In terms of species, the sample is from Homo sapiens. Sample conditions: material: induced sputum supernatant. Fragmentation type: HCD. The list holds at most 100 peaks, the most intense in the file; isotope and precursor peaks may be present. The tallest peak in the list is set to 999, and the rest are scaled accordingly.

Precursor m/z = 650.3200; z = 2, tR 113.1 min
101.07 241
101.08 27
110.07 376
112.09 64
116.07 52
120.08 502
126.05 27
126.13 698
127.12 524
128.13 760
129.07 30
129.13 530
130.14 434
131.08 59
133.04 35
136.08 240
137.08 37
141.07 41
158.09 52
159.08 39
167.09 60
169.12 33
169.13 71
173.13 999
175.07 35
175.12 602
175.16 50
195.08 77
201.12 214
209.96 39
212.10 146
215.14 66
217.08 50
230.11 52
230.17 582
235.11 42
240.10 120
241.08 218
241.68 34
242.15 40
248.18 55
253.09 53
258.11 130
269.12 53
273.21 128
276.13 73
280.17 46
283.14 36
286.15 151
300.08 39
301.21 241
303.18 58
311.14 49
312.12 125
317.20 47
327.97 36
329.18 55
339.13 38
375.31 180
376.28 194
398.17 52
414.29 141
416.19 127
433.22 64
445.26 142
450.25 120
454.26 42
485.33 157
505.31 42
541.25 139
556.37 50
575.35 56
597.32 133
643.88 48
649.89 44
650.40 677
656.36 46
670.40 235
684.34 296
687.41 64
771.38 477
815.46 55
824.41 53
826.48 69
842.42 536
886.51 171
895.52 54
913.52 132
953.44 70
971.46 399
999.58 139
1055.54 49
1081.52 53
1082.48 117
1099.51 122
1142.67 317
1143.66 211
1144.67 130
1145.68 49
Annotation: 101.07 = Q immonium; 112.09 = R-NH3 immonium; 120.08 = F immonium; 158.09 = y1-NH3; 173.13 = a2; 175.12 = y1; 201.12 = b2; 286.15 = y2-NH3; 303.18 = y2; 329.18 = b3; 433.22 = y3-NH3; 450.25 = y3; 541.25 = y9-H2O++; 597.32 = y4; 684.34 = y5; 771.38 = y6; 824.41 = y7-H2O; 842.42 = y7; 953.44 = y8-H2O; 971.46 = y8; 1081.52 = y9-H2O; 1082.48 = y9-NH3; 1099.51 = y9
Interpretation: SLQEASSFFQR, firm, 99%
Elemental formula: C57H86N16O19
Theoretical neutral mass: 1298.6255 Da
Explained intensity: 35%
Bonds covered: 9 of 10
Species: Homo sapiens
Neutral mass: 1298.625 Da
Order not shown by the fragments: S1-L2